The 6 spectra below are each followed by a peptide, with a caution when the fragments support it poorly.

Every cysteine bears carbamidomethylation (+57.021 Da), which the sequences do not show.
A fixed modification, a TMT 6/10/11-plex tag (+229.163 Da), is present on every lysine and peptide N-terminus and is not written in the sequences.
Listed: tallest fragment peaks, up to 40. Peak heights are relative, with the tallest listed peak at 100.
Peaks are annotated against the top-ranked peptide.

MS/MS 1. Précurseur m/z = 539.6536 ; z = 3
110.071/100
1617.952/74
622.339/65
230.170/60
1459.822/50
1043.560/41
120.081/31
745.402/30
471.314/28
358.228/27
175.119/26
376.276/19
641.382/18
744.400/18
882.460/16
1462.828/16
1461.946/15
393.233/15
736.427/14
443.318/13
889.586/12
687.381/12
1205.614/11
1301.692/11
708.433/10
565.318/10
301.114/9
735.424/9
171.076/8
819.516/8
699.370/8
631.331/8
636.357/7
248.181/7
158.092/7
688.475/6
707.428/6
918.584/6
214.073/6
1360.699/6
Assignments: 230.17 cleaved tag, 376.28 y1, 688.48 b2, 699.37 y3, 819.52 b3, 918.58 b4
Best hit: TKMVYCK 0.90
Share of listed intensity explained: 13%
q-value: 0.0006
From protein: Eukaryotic translation initiation factor 3 subunit M (EIF3M, Q7L2H7)

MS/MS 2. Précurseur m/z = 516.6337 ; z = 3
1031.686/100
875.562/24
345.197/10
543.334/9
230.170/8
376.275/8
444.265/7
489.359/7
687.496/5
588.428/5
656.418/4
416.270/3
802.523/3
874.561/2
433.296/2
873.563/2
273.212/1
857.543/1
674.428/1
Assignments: 230.17 cleaved tag, 376.28 y1, 416.27 y2-NH3, 433.30 y2
Best hit: IM(ox)ATPEQVGK 0.60

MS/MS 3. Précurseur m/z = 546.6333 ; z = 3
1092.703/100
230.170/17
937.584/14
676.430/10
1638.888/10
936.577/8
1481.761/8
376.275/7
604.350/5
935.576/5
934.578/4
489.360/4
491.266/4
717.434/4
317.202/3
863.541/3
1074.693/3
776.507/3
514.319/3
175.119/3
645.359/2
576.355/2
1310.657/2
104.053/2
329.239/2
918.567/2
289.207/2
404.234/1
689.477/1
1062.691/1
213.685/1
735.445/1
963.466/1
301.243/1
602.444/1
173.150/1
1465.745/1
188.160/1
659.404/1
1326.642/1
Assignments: 104.05 M immonium, 175.12 y1, 230.17 cleaved tag, 301.24 a1, 329.24 b1, 514.32 b3, 645.36 b4, 659.40 y4-NH3, 676.43 y4
Best hit: VANMMADSGKR 0.90
Share of listed intensity explained: 17%
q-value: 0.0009
From protein: Phospholipase B-like 1 (PLBD1, Q6P4A8)

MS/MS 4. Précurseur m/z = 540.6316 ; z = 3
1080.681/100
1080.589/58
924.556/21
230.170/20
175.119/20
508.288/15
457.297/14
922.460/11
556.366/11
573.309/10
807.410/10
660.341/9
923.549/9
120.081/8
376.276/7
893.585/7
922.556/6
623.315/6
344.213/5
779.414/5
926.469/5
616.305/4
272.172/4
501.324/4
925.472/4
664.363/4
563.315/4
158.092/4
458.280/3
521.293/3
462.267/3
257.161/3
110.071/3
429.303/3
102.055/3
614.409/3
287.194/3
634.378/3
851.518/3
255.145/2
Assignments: 102.06 E immonium, 158.09 y1-NH3, 175.12 y1, 230.17 cleaved tag, 344.21 b1, 429.30 a2, 457.30 b2, 462.27 y4, 556.37 b3, 563.32 y5, 664.36 y6
Best hit: NLVVGDETTSSLR 0.99
Share of listed intensity explained: 22%
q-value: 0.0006
From protein: Collagen alpha-1(XIV) chain (COL14A1, Q05707)

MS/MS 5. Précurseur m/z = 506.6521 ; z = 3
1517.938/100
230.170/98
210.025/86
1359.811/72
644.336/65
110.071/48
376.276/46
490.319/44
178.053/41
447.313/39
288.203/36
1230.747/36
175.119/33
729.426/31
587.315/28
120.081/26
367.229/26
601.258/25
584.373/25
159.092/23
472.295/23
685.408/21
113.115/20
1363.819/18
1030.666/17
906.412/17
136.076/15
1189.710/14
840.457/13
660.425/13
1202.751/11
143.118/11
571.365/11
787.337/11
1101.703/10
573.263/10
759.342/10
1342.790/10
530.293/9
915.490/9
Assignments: 175.12 y1, 230.17 cleaved tag, 288.20 y2, 1030.67 b6, 1101.70 b7, 1189.71 y9, 1202.75 a8, 1230.75 b8, 1517.94 precursor
Best hit: VSSAVKAELR 0.90
Share of listed intensity explained: 30%
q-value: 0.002
From protein: Serine/threonine-protein phosphatase 2A 65 kDa regulatory subunit A alpha isoform (PPP2R1A, P30153)

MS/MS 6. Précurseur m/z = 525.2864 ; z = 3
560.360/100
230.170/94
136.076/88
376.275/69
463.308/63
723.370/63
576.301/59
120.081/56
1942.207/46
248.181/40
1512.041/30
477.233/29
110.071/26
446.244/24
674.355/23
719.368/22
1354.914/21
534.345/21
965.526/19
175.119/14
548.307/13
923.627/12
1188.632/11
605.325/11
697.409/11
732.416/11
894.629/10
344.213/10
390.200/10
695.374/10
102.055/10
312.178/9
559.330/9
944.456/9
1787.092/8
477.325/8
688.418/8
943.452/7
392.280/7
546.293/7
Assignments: 120.08 F immonium, 136.08 Y immonium, 230.17 cleaved tag, 376.28 y1, 390.20 b1, 463.31 y2, 477.23 b2, 548.31 a3, 560.36 y3, 576.30 b3, 688.42 y5, 695.37 a4, 723.37 b4, 943.45 b6
Best hit: CSVFYGAPSK 0.99
Share of listed intensity explained: 61%
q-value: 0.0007

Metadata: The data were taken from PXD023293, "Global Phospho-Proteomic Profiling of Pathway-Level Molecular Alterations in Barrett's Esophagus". The sample was sourced from Homo sapiens. The protein sample was treated with trypsin for digestion. Data were collected on Q Exactive HF-X. Peaks come from MaxQuant's processed lists, in which most multiply charged fragments are given as 1+.